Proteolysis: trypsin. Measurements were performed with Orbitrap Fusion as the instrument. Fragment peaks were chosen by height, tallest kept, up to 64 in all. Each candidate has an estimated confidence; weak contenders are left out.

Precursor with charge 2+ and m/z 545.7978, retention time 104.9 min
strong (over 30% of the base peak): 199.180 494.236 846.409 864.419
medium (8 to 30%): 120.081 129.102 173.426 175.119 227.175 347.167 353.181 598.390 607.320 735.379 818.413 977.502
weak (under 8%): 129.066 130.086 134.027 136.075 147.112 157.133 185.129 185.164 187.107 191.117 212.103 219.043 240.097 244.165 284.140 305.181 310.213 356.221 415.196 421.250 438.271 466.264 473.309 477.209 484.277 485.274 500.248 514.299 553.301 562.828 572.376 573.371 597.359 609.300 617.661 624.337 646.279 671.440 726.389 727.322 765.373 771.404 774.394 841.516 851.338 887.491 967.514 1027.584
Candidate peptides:
* LIT[Formyl]QLFGDR	highly likely
Elemental formula: C49H79N13O15; Monoisotopic mass: 1089.5819 Da; Precursor error: -0.7 ppm; Share of listed intensity explained: 65%; Backbone bonds with an ion: 7 of 8; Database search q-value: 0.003; Measured neutral mass: 1089.581 Da; Residues the ladder does not order: G7-D8
Assigned peaks: a2 199.180; y7-18 846.409; y7 864.419; y4 494.236; b2 227.175; y5 607.320; imm(F) 120.081; y6 735.379; y3 347.167; y1 175.119; y8 977.502; b4-18 466.264; b3 356.221; b4 484.277; y4-17 477.209; b5 597.359